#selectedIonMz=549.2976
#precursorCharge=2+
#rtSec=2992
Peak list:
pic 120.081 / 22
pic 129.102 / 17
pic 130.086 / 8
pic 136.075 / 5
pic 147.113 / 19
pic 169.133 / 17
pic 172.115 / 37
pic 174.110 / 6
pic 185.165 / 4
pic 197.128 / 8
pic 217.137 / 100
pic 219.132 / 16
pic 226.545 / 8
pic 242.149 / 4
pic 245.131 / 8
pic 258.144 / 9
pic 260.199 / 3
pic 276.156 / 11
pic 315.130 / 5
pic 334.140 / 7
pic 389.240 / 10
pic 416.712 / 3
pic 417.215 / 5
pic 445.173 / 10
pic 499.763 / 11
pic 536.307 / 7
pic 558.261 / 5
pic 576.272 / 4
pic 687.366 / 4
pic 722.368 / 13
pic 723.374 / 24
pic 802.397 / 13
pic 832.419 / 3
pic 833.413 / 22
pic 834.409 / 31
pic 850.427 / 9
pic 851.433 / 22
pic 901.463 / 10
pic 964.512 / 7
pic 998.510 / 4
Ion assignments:
147.113  y1
260.199  y2
687.366  y5
802.397  y6
901.463  y7
998.510  y8
499.763  y8++
197.128  b2
129.102  y1-H2O
130.086  y1-NH3
169.133  a2
136.075  imm. Y
Best candidate: VPVDYTYIK
Reliability: 99%
PTMs: none; Formula: C53H80N10O15; Calculated monoisotopic mass: 1096.5805 Da; Mass error: +0.2 ppm; Source protein: Rqc2 homolog RqcH (rqcH, H9UBP6); Observed mass: 1096.581 Da; Order not shown by the fragments: Y5-Y7
Further peaks fit a co-eluting peptide: MIQGEFLEK (2+), giving b2 245.131, y2 276.156, y3 389.240, y4 536.307, y6 722.368, y7 850.427

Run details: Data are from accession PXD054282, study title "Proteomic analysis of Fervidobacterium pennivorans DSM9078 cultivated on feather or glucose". Sample source (organism): Fervidobacterium pennivorans DSM 9078. Experimental condition: strain: DSM 9078; genome: CP003260. Protease for the digest: trypsin. Recorded on Orbitrap Exploris 480.